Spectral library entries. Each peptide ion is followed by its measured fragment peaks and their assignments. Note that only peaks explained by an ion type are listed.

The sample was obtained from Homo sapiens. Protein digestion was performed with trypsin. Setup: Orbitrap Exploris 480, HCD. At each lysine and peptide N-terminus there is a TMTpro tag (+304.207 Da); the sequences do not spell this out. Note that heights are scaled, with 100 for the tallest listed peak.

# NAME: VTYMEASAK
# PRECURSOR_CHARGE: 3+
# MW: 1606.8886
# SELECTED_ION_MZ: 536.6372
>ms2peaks
{136.076, 91} "immonium Y", {305.215, 86} "tag ion", {404.283, 23} "b1", {451.320, 100} "y1", {487.319, 7} "b2-H2O", {505.331, 32} "b2", {522.357, 23} "y2", {609.388, 19} "y3",
{640.400, 14} "a3", {650.385, 8} "b3-H2O", {668.394, 45} "b3", {680.427, 7} "y4", {799.435, 16} "b4"
Confidence: 99%